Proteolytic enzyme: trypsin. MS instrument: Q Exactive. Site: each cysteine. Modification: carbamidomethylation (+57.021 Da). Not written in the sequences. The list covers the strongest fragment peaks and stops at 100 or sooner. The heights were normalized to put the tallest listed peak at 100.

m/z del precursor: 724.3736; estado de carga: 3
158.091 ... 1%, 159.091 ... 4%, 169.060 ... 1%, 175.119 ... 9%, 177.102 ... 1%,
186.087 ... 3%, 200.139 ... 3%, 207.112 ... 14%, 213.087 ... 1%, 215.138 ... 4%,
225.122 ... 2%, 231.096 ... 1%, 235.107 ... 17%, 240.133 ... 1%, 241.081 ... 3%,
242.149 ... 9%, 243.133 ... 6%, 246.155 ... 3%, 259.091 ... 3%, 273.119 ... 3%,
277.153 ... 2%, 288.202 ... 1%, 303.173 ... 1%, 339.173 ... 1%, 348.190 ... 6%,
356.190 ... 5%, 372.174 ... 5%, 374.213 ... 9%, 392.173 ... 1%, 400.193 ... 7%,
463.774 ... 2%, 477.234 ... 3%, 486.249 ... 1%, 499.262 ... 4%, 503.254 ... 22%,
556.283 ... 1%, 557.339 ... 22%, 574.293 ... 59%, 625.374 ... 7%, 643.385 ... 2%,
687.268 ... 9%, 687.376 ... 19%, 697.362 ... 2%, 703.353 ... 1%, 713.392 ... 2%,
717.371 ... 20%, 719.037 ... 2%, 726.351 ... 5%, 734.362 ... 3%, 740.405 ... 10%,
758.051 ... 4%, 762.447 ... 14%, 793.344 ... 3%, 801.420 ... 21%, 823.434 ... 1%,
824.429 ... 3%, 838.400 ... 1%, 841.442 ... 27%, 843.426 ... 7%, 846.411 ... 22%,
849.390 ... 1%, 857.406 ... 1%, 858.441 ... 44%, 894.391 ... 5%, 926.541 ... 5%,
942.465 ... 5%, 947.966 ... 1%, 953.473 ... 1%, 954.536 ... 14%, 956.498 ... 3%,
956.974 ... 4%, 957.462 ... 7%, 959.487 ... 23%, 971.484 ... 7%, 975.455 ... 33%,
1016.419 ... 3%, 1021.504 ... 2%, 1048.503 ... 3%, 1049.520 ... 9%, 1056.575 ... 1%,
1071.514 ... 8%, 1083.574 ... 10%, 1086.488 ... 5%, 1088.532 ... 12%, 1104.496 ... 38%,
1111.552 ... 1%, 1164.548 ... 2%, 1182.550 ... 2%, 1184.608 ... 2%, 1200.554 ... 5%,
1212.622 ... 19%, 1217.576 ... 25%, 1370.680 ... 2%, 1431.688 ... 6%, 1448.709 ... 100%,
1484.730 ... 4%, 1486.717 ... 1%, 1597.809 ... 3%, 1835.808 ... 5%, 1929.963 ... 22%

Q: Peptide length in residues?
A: It has 19 residues.

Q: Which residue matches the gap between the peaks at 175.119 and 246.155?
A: The gap equals 71.036 and corresponds to alanine (A), which has a residue mass of 71.037.

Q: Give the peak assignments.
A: y1 +R = 175.12 | y2 +A = 246.16 | y3 +Q = 374.21 | y4 +E = 503.25 | y5 +A = 574.29 | y6 +L = 687.38 | y7 +N = 801.42 | y8 +G = 858.44 | y9 +T = 959.49 | y10 +E = 1088.53 | y11 +E = 1217.58 | y13 +TI = 1431.69 | y17 = 1929.96 | b2 +LQ = 242.15 | b3 +N = 356.19 | b5 +IR = 625.37 | b6 +N(deam) = 740.41 | b7 +T = 841.44 | b8 +I = 954.54 | b9 +E = 1083.57 | b10 +E = 1212.62 | b12 +TG = 1370.68 | b13 +N = 1484.73 | b14 +L = 1597.81 | y1-NH3 = 158.09 | y5-H2O = 556.28 | y9-NH3 = 942.47 | y10-NH3 = 1071.51 | y11-NH3 = 1200.55 | y17-NH3^2+ = 956.97 | b2-NH3 = 225.12 | b7-H2O = 823.43 | b7-NH3 = 824.43 | b13-NH3^2+ = 734.36 | a8 = 926.54 | int(ET-H2O) = 213.09 | int(TI) = 215.14 | int(ET) = 231.10 | int(EE-H2O) = 241.08 | int(IE) = 243.13 | int(EE) = 259.09 | int(TGN) = 273.12 | int(IEE) = 372.17 | int(NIRN(deam)) = 499.26

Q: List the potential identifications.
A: LQNIRN(deam)TIEETGNLAEQAR
Conf.: 0.98

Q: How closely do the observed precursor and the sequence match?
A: Calculation gives m/z 724.3732, hence an error of +0.5 ppm.

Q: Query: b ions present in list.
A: b2, b3, b5, b6, b7, b8, b9, b10, b12, b13 and b14.

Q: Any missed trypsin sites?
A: 1, located after R5.

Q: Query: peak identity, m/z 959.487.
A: m/z 959.487 is labelled y9, which refers to the last 9 residues (TGNLAEQAR), charge 1+.